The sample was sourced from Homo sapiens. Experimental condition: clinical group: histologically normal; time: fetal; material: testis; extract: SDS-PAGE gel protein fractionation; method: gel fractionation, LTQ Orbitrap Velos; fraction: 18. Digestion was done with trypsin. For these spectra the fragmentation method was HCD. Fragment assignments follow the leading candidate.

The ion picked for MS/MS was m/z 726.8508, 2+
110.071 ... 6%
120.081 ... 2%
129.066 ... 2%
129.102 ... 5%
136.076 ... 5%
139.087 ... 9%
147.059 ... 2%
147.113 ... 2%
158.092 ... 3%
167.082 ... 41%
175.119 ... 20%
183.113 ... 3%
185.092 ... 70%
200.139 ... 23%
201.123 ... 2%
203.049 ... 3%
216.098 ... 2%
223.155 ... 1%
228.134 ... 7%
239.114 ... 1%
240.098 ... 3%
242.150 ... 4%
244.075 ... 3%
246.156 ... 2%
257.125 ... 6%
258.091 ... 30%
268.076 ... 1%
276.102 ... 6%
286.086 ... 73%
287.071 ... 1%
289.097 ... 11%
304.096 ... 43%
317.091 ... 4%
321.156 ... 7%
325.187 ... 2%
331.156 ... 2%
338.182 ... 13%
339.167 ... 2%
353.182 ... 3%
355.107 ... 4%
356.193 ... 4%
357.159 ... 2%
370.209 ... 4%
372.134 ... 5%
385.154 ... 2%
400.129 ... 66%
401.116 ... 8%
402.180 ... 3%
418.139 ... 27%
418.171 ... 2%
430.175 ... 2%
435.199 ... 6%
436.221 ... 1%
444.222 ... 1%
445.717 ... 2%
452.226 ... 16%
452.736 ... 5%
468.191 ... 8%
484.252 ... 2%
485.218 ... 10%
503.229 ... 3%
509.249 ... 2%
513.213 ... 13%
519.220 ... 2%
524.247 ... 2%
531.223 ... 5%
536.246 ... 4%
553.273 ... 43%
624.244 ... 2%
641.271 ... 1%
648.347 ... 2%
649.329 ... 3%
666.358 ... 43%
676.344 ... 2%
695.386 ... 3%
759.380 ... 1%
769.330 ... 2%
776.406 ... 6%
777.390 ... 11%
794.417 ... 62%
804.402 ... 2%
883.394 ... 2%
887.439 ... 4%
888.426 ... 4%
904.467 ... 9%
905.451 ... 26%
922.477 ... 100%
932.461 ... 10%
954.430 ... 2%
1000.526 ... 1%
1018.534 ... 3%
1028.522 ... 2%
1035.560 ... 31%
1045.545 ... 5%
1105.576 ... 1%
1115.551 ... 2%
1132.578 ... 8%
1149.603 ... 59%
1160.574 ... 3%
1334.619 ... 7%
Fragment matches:
  175.119 y1 +R
  338.182 y2 +Y
  452.226 y3 +N
  553.273 y4 +T
  666.358 y5 +L
  794.417 y6 +Q
  922.477 y7 +Q
  1035.560 y8 +I
  1149.603 y9 +N
  304.096 b2 +(+43.01)-EM
  418.139 b3 +N
  531.223 b4 +I
  158.092 y1-NH3
  321.156 y2-NH3
  435.199 y3-NH3
  536.246 y4-NH3
  648.347 y5-H2O
  649.329 y5-NH3
  776.406 y6-H2O
  777.390 y6-NH3
  904.467 y7-H2O
  905.451 y7-NH3
  452.736 y7-H2O++
  1018.534 y8-NH3
  1132.578 y9-NH3
  286.086 b2-H2O
  400.129 b3-H2O
  401.116 b3-NH3
  513.213 b4-H2O
  641.271 b5-H2O
  769.330 b6-H2O
  883.394 b7-NH3
  276.102 a2
  503.229 a4
  200.139 NI-CO internal
  216.098 TN internal
  228.134 NI internal
  242.150 IQ internal
  257.125 QQ internal
  356.193 NIQ internal
  370.209 IQQ internal
  484.252 NIQQ internal
  136.076 immonium Y
Assignment: (+43.01)-EMNIQQLTNYR
ID confidence: 0.99
Formula: C60H97N19O21S; Matched intensity: 72%; Species: Homo sapiens; Order not shown by the fragments: E1-M2